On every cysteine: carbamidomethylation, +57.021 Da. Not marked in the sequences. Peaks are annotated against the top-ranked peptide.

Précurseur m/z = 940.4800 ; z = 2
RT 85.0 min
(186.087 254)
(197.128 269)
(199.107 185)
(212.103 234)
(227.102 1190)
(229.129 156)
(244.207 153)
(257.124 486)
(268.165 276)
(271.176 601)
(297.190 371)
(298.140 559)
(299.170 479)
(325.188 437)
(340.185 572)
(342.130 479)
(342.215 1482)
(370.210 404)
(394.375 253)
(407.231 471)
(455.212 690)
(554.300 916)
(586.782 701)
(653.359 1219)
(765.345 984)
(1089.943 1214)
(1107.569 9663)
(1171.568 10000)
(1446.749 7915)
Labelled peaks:
m/z 186.087: b3+
m/z 271.176: a4+
m/z 298.140: int. APE
m/z 299.170: b4+
m/z 340.185: int. PEI
m/z 342.130: int. PED
m/z 342.215: a5+
m/z 370.210: b5+
m/z 407.231: y3+
m/z 455.212: int. IPED
m/z 554.300: y4+
m/z 765.345: int. PEDLYF
m/z 1107.569: y9-CH4SO+
m/z 1171.568: y9+
m/z 1446.749: y12-CH4SO+
Peptide: GAGLAPEIPEDLYFM[+15.9949]IK - 90%
Modifications: oxidation on M15
Formula: C87H134N18O26S
Error: +0.9 ppm
Matched intensity: 83%
Species: Chlamydomonas reinhardtii
Precursor neutral mass: 1878.945 Da
Order taken from the database: G1-G3, P6-I8, P9-Y13, M15-K17

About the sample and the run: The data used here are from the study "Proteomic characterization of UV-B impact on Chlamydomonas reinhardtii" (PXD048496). The sample originates from Chlamydomonas reinhardtii. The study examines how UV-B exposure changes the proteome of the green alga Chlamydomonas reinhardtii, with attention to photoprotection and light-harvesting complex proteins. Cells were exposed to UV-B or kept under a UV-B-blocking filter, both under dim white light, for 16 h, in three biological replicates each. Sample details: material: cells, membrane-enriched pellet; treatment: control (UV-B blocked); time: 16 h; medium: High Salt Medium. Cleavage enzyme: trypsin. The mass spectrometer used for acquisition was Q Exactive HF.